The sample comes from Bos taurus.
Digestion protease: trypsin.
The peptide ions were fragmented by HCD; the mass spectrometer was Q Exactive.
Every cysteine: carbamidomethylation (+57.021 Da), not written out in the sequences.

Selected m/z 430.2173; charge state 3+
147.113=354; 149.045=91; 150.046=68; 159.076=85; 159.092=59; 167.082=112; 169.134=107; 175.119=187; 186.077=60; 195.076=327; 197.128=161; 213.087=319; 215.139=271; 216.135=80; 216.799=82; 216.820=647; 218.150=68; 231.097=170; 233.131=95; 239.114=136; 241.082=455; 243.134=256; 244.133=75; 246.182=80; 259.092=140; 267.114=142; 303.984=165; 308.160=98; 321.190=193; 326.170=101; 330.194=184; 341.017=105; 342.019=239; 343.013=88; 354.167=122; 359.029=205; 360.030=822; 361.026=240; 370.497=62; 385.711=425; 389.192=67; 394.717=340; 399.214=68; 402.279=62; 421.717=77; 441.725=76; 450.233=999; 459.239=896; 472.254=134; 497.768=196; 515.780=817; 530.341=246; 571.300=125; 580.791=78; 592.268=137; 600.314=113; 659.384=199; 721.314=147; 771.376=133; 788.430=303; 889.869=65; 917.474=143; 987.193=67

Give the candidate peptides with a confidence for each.
EELEEEQRVK
Confidence in the match: firm, 99%
Lower-ranked matches: none close

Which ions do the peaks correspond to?
y1 +K (147.113), y2 +V (246.182), y3 +R (402.279), y4 +Q (530.341), y5 +E (659.384), y5^2+ (330.194), y6 +E (788.430), y6^2+ (394.717), y7 +E (917.474), y7^2+ (459.239), y8^2+ +L (515.780), b2 +EE (259.092), y5-18^2+ (321.190), y6-18^2+ (385.711), y7-18^2+ (450.233), y9-18^2+ (571.300), b2-18 (241.082), b3-18 (354.167), a2 (231.097), int. EL-28 (215.139), int. EL (243.134)

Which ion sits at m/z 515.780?
m/z 515.780 is due to y8^2+, that is, the last 8 residues (LEEEQRVK), charge 2+.